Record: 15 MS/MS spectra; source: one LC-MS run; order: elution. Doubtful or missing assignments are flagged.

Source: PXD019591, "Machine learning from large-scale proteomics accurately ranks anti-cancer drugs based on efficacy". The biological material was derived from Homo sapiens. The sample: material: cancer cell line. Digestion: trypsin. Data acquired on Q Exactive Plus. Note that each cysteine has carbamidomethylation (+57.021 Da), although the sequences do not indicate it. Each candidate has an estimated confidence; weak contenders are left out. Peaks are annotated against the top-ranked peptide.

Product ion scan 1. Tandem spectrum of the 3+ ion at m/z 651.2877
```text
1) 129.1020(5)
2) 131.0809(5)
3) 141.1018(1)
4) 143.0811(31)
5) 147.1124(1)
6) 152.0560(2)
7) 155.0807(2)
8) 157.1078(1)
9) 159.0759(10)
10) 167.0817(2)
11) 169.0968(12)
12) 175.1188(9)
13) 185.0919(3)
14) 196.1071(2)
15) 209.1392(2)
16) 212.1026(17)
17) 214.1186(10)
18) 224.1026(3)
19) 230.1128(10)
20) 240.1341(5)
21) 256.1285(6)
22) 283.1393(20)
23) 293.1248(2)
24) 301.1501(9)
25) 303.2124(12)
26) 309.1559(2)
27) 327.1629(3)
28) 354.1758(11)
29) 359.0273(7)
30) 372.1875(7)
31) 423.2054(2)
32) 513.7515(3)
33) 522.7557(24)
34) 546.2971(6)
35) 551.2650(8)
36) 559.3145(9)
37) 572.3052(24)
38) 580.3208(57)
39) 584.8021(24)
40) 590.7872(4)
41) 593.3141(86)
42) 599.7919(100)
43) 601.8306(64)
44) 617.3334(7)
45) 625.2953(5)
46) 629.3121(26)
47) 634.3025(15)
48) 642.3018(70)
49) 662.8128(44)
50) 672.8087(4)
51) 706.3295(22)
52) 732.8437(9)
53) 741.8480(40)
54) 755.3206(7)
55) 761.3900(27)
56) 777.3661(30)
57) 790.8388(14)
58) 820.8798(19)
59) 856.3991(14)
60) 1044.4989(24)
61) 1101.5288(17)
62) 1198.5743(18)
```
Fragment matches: y1 = 175.1188 | y2 = 303.2124 | y5 = 546.2971 | y6 = 617.3334 | y8 = 761.3900 | y11 = 1044.4989 | y11++ = 522.7557 | y12 = 1101.5288 | y12++ = 551.2650 | y13 = 1198.5743 | y13++ = 599.7919 | y16++ = 755.3206 | y17++ = 790.8388 | b2 = 143.0811 | b3 = 214.1186 | b4 = 301.1501 | b5 = 372.1875 | y1-H2O = 157.1078 | y11-H2O++ = 513.7515 | y13-H2O++ = 590.7872 | y14-H3PO4++ = 634.3025 | y15-H3PO4++ = 662.8128 | y16-H3PO4++ = 706.3295 | y17-H3PO4++ = 741.8480 | y18-H3PO4++ = 777.3661 | y19-H3PO4++ = 820.8798 | y20-H3PO4++ = 856.3991 | b3-H2O = 196.1071 | b4-H2O = 283.1393 | b5-H2O = 354.1758 | internal AS-CO = 131.0809 | internal PG = 155.0807 | internal AS = 159.0759 | internal GPG = 212.1026 | internal AAS = 230.1128 | internal PGPG = 309.1559
First choice: AAASAASGS[Phospho]PGPGEGSAGGEKR
Estimated probability: 0.99

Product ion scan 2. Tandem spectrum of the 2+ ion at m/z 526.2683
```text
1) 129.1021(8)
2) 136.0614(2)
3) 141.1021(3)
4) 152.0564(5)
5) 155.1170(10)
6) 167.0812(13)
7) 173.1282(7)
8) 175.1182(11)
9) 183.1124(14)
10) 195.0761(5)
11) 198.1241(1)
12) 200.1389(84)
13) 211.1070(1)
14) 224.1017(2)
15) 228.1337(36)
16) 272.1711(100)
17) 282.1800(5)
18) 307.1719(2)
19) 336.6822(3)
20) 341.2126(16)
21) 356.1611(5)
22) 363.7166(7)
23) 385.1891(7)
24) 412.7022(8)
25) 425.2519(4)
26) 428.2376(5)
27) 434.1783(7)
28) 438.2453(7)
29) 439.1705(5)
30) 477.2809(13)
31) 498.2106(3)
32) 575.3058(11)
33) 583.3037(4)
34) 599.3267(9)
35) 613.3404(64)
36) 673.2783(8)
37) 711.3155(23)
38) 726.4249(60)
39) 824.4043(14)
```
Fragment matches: y1 = 175.1182 | y2 = 272.1711 | y3 = 439.1705 | y6 = 711.3155 | y6++ = 356.1611 | y7 = 824.4043 | y7++ = 412.7022 | b2 = 228.1337 | b3 = 341.2126 | y6-H3PO4 = 613.3404 | y6-H3PO4++ = 307.1719 | y7-H3PO4 = 726.4249 | y7-H3PO4++ = 363.7166 | b2-NH3 = 211.1070 | a2 = 200.1389 | precursor-H3PO4++ = 477.2809
First choice: NLLSGKS[Phospho]PR
Estimated probability: 0.98

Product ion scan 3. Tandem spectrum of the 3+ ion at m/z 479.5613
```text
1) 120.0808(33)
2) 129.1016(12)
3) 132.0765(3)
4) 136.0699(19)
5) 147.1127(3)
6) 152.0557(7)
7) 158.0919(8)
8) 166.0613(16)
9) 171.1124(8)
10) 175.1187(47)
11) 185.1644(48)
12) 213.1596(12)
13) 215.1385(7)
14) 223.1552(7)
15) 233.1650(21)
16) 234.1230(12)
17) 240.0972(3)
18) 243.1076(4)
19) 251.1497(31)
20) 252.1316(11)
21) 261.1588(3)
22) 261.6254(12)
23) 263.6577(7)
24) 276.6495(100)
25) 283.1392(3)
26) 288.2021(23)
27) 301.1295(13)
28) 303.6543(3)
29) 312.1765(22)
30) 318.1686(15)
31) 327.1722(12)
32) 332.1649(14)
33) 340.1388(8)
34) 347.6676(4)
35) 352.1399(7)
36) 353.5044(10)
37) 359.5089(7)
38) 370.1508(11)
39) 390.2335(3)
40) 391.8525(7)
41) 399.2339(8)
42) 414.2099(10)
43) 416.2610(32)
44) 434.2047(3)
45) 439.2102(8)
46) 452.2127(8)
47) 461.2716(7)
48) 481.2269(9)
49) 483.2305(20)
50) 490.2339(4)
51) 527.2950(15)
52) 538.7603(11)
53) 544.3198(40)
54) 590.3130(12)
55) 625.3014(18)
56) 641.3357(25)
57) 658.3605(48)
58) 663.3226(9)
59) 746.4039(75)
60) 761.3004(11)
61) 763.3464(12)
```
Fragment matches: y1 = 175.1187 | y2 = 288.2021 | y3 = 416.2610 | y4 = 544.3198 | y5 = 658.3605 | b2 = 251.1497 | b3 = 414.2099 | y1-NH3 = 158.0919 | y3-NH3 = 399.2339 | y4-NH3 = 527.2950 | y5-NH3 = 641.3357 | b4-H3PO4 = 483.2305 | b6-H2O = 761.3004 | a2 = 223.1552
First choice: IHYS[Phospho]PTNQQLR
Estimated probability: 0.99

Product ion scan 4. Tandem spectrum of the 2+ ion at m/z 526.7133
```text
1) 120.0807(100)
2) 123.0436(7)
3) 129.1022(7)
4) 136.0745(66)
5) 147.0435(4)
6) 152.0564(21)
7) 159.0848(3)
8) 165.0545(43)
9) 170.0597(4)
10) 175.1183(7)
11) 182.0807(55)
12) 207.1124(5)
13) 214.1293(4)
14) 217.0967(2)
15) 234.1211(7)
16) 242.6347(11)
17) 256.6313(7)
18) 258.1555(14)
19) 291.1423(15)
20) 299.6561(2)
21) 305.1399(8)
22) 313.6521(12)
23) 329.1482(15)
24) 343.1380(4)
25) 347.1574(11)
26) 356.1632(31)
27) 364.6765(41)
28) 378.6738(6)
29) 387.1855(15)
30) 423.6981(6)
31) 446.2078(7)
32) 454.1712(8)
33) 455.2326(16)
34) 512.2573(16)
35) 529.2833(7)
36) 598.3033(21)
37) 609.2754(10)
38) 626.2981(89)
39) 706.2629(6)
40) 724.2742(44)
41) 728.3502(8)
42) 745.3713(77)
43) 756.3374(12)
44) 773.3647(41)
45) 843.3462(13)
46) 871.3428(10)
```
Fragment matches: y1 = 182.0807 | y2 = 329.1482 | b2 = 258.1555 | b6 = 724.2742 | b7 = 871.3428 | b4-H3PO4 = 455.2326 | b5-H3PO4 = 512.2573 | b5-H3PO4++ = 256.6313 | b6-H3PO4 = 626.2981 | b6-H2O = 706.2629 | b6-H3PO4++ = 313.6521 | b7-H3PO4 = 773.3647 | b7-H3PO4++ = 387.1855 | a7 = 843.3462 | Imm-F = 120.0807 | Imm-Y = 136.0745
First choice: RTQS[Phospho]GNFY
Estimated probability: 0.98

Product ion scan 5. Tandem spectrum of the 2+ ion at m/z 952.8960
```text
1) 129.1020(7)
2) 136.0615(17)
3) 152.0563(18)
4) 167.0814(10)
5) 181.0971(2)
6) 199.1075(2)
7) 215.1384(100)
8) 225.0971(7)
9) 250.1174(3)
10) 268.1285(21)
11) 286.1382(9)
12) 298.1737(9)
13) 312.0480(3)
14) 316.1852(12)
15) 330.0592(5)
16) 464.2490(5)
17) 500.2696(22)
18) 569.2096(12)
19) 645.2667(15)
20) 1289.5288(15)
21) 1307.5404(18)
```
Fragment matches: y2 = 215.1384 | y3 = 316.1852 | y5 = 500.2696 | b2 = 225.0971 | y3-H2O = 298.1737 | b6-H3PO4 = 569.2096 | b15-H3PO4 = 1307.5404 | internal TP-H2O = 181.0971 | internal TP = 199.1075 | internal PST-H2O = 268.1285 | internal PST = 286.1382
First choice: SHMSGS[Phospho]PGPGGSNTAPSTPV
Estimated probability: 0.60
Alternatives: SHMS[Phospho]GSPGPGGSNTAPSTPV, probability 0.10; SHMSGSPGPGGS[Phospho]NTAPSTPV, probability 0.10; something unlisted, probability 0.20
The site of the modification is ambiguous.

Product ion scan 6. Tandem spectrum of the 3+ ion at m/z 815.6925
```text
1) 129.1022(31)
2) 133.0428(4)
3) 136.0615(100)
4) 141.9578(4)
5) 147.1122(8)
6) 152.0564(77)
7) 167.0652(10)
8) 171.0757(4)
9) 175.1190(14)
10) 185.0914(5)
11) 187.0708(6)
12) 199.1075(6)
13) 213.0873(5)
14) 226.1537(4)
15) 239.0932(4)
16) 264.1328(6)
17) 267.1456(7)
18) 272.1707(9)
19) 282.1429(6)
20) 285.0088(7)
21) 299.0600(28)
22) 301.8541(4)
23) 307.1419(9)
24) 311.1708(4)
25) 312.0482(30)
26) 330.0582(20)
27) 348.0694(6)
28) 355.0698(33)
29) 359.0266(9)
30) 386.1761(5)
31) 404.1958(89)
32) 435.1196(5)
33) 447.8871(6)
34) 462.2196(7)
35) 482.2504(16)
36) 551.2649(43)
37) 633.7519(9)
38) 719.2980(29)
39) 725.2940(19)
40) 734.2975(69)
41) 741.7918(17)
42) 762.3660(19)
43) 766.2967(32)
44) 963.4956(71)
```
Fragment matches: y1 = 147.1122 | y2 = 307.1419 | y3 = 404.1958 | y4 = 551.2649 | y8 = 963.4956 | y8++ = 482.2504 | b12++ = 633.7519 | b14++ = 741.7918 | y1-H2O = 129.1022 | b2-NH3 = 199.1075 | Imm-C(cam) = 133.0428
First choice: KSS[Phospho]PSHSTTSGETDPTTIFPCK
Estimated probability: 0.40
Alternatives: KSSPS[Phospho]HSTTSGETDPTTIFPCK, probability 0.15; KS[Phospho]SPSHSTTSGETDPTTIFPCK, probability 0.10; KSSPSHS[Phospho]TTSGETDPTTIFPCK, probability 0.10; something unlisted, probability 0.25
The site of the modification is ambiguous.

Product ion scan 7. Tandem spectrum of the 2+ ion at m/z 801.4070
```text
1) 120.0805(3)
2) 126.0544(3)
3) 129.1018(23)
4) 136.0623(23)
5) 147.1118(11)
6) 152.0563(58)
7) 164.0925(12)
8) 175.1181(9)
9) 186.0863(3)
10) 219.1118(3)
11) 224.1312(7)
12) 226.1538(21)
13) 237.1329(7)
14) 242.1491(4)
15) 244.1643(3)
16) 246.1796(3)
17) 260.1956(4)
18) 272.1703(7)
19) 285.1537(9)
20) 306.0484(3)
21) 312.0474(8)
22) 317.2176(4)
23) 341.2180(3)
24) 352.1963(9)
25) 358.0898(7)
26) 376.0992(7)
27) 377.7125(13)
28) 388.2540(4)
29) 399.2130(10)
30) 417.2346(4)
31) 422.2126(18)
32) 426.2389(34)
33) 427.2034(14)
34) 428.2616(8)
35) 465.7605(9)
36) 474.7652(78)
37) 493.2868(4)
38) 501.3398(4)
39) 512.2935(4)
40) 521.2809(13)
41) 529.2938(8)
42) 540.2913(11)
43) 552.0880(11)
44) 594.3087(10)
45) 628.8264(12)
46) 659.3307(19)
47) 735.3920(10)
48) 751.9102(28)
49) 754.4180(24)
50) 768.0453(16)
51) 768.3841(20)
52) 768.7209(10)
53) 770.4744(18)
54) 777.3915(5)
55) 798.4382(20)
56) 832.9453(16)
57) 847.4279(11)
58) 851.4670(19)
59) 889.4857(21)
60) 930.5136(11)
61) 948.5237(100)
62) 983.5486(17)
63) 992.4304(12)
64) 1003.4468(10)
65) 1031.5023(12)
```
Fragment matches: y1 = 147.1118 | y2 = 246.1796 | y3 = 317.2176 | y4 = 388.2540 | y5 = 501.3398 | y8 = 770.4744 | y13++ = 659.3307 | b2 = 186.0863 | b3 = 285.1537 | b4 = 422.2126 | b5 = 521.2809 | y1-H2O = 129.1018 | y11-H3PO4 = 983.5486 | b13-H3PO4++ = 594.3087 | a5 = 493.2868
First choice: NAVHVSGS[Phospho]PTALAAVK
Estimated probability: 0.50
Alternatives: NAVHVS[Phospho]GSPTALAAVK, probability 0.50
The site of the modification is ambiguous.

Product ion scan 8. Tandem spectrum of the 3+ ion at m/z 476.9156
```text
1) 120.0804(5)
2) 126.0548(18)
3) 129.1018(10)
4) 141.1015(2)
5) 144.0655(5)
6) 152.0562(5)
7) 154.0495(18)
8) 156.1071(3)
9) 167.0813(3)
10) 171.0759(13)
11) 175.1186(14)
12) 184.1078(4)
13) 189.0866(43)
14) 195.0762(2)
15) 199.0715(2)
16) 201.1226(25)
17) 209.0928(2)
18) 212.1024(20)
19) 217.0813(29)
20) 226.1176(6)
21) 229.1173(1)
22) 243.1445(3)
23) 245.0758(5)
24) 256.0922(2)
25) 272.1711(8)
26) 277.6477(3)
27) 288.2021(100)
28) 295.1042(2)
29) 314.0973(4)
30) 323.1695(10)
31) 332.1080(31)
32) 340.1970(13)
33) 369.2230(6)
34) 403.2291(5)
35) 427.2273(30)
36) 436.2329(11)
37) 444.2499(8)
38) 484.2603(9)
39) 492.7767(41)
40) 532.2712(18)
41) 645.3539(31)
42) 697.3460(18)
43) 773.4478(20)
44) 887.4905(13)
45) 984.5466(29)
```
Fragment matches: y1 = 175.1186 | y2 = 288.2021 | y3 = 403.2291 | y4 = 532.2712 | y5 = 645.3539 | y6 = 773.4478 | y7 = 887.4905 | y7++ = 444.2499 | y8 = 984.5466 | y8++ = 492.7767 | b2 = 217.0813 | b3 = 332.1080 | y8-NH3++ = 484.2603 | b2-H2O = 199.0715 | b3-H2O = 314.0973 | a2 = 189.0866 | internal PN-CO = 184.1078 | internal DI-CO = 201.1226 | internal PN = 212.1024 | internal DI = 229.1173 | internal NK = 243.1445 | internal ED = 245.0758 | internal PNK = 340.1970 | internal PNKIED = 697.3460
First choice: SEDIPNKIEDLR
Estimated probability: 0.99

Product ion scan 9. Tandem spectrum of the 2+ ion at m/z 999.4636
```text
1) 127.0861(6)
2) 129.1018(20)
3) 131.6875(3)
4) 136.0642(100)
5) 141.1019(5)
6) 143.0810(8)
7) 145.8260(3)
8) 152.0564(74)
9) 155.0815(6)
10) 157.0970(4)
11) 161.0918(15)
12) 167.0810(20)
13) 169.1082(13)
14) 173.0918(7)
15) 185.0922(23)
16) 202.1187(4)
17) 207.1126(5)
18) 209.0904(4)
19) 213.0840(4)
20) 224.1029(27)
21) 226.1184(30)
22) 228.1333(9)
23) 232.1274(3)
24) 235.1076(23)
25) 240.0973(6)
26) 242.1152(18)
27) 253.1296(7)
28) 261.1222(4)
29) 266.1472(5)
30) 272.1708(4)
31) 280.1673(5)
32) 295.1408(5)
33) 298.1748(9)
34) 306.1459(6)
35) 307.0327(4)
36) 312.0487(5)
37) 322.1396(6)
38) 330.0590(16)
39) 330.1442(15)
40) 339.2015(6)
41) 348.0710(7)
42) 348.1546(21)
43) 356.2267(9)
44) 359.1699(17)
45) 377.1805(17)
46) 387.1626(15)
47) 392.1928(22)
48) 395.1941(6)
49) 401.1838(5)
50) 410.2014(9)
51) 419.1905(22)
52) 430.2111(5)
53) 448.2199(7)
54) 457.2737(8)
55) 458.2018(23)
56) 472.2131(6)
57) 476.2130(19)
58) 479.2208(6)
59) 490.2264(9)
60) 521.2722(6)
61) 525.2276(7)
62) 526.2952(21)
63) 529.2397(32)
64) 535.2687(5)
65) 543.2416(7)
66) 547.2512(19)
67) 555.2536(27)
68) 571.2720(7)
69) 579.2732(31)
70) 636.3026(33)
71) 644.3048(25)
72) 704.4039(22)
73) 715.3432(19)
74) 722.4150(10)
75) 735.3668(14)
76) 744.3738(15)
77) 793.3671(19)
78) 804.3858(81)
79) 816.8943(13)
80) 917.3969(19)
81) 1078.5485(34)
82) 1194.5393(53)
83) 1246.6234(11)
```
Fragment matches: y2 = 161.0918 | y3 = 232.1274 | y4 = 395.1941 | y6 = 579.2732 | y7 = 636.3026 | y9 = 804.3858 | b2 = 228.1333 | b3 = 356.2267 | b4 = 457.2737 | b11 = 1194.5393 | y2-H2O = 143.0810 | y4-H2O = 377.1805 | b3-NH3 = 339.2015 | b5-H3PO4 = 526.2952 | b7-H3PO4 = 722.4150 | b16-H2O++ = 793.3671 | internal PAG = 226.1184 | internal PVT = 298.1748 | internal YAA = 306.1459 | internal SYA = 322.1396 | internal PSY-H2O = 330.1442 | internal PSY = 348.1546 | internal PAGPS = 410.2014 | internal PSYA = 419.1905 | internal PSYAA = 490.2264 | internal PVTASD = 571.2720
First choice: INKTS[Phospho]PVTASDPAGPSYAAA
Estimated probability: 0.75
Alternatives: INKTSPVT[Phospho]ASDPAGPSYAAA, probability 0.10; INKTSPVTAS[Phospho]DPAGPSYAAA, probability 0.10
The site of the modification is ambiguous.

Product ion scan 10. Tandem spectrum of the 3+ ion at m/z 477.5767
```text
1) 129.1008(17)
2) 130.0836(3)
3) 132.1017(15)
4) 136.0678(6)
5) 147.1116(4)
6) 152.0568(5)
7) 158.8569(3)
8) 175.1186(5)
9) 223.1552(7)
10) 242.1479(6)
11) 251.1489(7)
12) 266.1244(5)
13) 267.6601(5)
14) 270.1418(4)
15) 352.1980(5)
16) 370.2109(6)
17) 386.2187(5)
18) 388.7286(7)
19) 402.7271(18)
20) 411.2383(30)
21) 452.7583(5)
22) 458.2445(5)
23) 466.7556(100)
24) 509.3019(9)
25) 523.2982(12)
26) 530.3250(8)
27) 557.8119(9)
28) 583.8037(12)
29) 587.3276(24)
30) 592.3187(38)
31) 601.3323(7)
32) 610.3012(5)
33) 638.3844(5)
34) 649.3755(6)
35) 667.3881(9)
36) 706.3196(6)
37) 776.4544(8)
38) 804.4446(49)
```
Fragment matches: y1 = 132.1017 | b7 = 667.3881 | b8 = 804.4446 | b8++ = 402.7271 | b9++ = 466.7556 | b10++ = 523.2982 | b7-H2O = 649.3755 | b9-NH3++ = 458.2445 | b11-H3PO4++ = 557.8119 | a8 = 776.4544 | internal QL = 242.1479 | internal HQ = 266.1244
First choice: GGVRPVTHQLS[Phospho]SL
Estimated probability: 0.80
Alternatives: GGVRPVTHQLSS[Phospho]L, probability 0.20
The site of the modification is ambiguous.

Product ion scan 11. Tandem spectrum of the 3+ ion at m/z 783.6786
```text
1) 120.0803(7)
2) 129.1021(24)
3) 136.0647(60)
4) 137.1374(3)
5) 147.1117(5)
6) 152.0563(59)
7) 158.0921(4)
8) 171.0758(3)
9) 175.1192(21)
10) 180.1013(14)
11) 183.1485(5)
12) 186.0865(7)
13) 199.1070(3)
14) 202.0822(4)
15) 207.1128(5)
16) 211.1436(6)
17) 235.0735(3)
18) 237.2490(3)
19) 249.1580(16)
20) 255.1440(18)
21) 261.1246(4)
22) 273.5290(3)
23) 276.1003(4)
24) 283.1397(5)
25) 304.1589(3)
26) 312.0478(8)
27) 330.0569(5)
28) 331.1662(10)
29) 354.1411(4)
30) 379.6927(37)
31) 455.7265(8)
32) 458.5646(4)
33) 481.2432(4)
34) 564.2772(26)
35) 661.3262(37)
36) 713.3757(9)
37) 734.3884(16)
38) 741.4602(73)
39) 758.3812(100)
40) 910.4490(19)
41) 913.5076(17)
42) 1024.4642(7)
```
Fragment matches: y1 = 175.1192 | y2 = 304.1589 | y4 = 564.2772 | y5 = 661.3262 | y5++ = 331.1662 | y6 = 758.3812 | y6++ = 379.6927 | b10 = 1024.4642 | y1-NH3 = 158.0921 | a2 = 249.1580
First choice: YLSM[Oxidation]SQGAVANANST[Phospho]PPPYER
Estimated probability: 0.45
Alternatives: YLSM[Oxidation]SQGAVANANS[Phospho]TPPPYER, probability 0.45
The site of the modification is ambiguous.

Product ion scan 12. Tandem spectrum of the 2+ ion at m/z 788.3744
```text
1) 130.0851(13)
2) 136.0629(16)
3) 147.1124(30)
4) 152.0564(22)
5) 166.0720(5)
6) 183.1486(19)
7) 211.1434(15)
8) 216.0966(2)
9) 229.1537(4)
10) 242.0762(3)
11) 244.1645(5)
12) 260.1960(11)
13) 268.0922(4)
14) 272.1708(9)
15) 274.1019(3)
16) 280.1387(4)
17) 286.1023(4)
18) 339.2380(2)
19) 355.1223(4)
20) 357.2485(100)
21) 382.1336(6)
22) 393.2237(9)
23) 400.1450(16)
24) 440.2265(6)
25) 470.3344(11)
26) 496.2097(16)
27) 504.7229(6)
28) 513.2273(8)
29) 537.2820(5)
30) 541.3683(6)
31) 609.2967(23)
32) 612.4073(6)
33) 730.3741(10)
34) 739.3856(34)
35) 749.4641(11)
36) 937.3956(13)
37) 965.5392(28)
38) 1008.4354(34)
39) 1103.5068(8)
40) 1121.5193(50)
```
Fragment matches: y1 = 147.1124 | y2 = 260.1960 | y3 = 357.2485 | y4 = 470.3344 | y5 = 541.3683 | y6 = 612.4073 | y7 = 749.4641 | y9 = 965.5392 | y1-NH3 = 130.0851 | y3-H2O = 339.2380 | b3-H3PO4 = 286.1023 | b4-H3PO4 = 400.1450 | b5-H3PO4 = 513.2273 | b9-H3PO4 = 937.3956 | b10-H3PO4 = 1008.4354 | b10-H3PO4++ = 504.7229 | b11-H3PO4 = 1121.5193 | precursor-H3PO4++ = 739.3856 | internal IP-CO = 183.1486 | internal IP = 211.1434 | internal TN = 216.0966 | internal HAA = 280.1387 | internal HAAI = 393.2237
First choice: S[Phospho]DTNLSEHAAIPLK
Estimated probability: 0.80
Alternatives: SDT[Phospho]NLSEHAAIPLK, probability 0.20
The site of the modification is ambiguous.

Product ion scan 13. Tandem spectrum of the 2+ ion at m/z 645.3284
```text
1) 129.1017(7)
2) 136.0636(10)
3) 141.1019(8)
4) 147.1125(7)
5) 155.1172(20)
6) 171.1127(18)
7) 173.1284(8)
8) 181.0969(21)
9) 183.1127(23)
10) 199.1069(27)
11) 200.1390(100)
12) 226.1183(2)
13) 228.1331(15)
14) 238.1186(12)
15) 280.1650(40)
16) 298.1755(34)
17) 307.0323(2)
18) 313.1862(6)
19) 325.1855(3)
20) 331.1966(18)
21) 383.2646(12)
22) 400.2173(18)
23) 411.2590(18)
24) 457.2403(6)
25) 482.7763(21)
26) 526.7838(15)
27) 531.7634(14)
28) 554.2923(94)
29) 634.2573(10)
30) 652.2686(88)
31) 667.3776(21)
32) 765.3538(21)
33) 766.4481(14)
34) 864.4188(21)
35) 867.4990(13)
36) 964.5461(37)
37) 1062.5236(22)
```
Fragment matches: y1 = 147.1125 | y3 = 331.1966 | y6 = 652.2686 | y7 = 765.3538 | y8 = 864.4188 | y10 = 1062.5236 | y10++ = 531.7634 | b2 = 228.1331 | b3 = 325.1855 | y1-H2O = 129.1017 | y3-H2O = 313.1862 | y4-H3PO4 = 400.2173 | y5-H3PO4 = 457.2403 | y6-H3PO4 = 554.2923 | y6-H2O = 634.2573 | y7-H3PO4 = 667.3776 | y8-H3PO4 = 766.4481 | y9-H3PO4 = 867.4990 | y10-H3PO4 = 964.5461 | y10-H3PO4++ = 482.7763 | a2 = 200.1390 | internal PT-CO = 171.1127 | internal PT-H2O = 181.0969 | internal PT = 199.1069 | internal PTV-H2O = 280.1650 | internal PTV = 298.1755 | internal LPTV = 411.2590
First choice: NLPTVLPGS[Phospho]PSK
Estimated probability: 0.98

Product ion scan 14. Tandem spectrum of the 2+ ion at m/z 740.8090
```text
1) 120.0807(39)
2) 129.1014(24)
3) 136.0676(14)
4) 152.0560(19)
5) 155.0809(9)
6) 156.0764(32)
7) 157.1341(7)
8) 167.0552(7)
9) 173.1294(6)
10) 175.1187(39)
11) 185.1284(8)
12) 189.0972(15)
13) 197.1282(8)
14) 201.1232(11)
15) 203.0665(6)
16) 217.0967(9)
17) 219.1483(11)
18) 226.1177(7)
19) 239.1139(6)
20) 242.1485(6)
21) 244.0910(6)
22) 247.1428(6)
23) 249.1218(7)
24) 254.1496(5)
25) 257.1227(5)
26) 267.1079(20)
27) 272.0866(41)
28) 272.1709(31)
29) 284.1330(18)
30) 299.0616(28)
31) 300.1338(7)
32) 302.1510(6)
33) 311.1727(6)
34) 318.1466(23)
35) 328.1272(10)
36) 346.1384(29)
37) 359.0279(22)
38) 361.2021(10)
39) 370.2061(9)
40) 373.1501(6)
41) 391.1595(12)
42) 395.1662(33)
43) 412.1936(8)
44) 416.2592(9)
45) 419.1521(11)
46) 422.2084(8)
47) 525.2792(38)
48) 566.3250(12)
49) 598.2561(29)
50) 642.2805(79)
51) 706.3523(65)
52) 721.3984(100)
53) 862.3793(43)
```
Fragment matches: y1 = 156.0764 | y2 = 284.1330 | y3 = 412.1936 | y4 = 525.2792 | y6 = 721.3984 | y6++ = 361.2021 | b2 = 203.0665 | y2-NH3 = 267.1079 | y3-NH3 = 395.1662 | b3-H3PO4 = 272.0866 | b4-H3PO4 = 419.1521 | internal NPV = 311.1727 | internal LQQ = 370.2061 | internal FEN-H2O = 373.1501 | internal FEN = 391.1595 | internal PVLQQ = 566.3250 | Imm-F = 120.0807
First choice: SDS[Phospho]FENPVLQQH
Estimated probability: 0.90
Alternatives: S[Phospho]DSFENPVLQQH, probability 0.10
The site of the modification is ambiguous.

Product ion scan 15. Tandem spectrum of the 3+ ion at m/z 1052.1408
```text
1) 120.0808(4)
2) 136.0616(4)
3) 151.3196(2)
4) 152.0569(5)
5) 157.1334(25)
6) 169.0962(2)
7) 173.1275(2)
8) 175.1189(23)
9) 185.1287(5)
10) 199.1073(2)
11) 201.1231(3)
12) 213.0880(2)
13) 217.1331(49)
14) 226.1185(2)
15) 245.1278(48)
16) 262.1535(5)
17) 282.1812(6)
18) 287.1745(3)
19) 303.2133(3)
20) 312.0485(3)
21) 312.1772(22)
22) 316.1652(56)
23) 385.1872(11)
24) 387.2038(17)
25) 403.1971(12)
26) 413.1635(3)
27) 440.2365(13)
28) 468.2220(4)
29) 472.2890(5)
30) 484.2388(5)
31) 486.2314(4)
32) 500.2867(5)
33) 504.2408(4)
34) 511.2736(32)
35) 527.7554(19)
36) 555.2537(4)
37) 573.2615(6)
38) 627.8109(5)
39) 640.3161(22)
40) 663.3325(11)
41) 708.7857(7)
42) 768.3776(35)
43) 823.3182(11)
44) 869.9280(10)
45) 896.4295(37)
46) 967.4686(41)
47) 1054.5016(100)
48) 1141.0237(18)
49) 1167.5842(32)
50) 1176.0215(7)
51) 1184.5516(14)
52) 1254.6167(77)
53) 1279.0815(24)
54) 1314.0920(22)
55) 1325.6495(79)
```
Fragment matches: y1 = 175.1189 | y2 = 312.1772 | y3 = 440.2365 | y4 = 511.2736 | y5 = 640.3161 | y6 = 768.3776 | y7 = 896.4295 | y8 = 967.4686 | y8++ = 484.2388 | y9 = 1054.5016 | y9++ = 527.7554 | y10 = 1167.5842 | y11 = 1254.6167 | y11++ = 627.8109 | y12 = 1325.6495 | y12++ = 663.3325 | y16++ = 869.9280 | b2 = 185.1287 | b3 = 282.1812 | b5 = 500.2867 | y25-H3PO4++ = 1279.0815 | a2 = 157.1334 | a5 = 472.2890 | internal SL-CO = 173.1275 | internal SL = 201.1231 | internal PF-CO = 217.1331 | internal PF = 245.1278 | internal PFA = 316.1652 | internal PFAS = 403.1971 | Imm-F = 120.0808
First choice: ALPFASTSS[Phospho]EGSNSADNIASLSAQQEAQHR
Estimated probability: 0.20
Alternatives: ALPFASTS[Phospho]SEGSNSADNIASLSAQQEAQHR, probability 0.20; ALPFASTSSEGS[Phospho]NSADNIASLSAQQEAQHR, probability 0.15; ALPFAS[Phospho]TSSEGSNSADNIASLSAQQEAQHR, probability 0.15; something unlisted, probability 0.30
The site of the modification is ambiguous.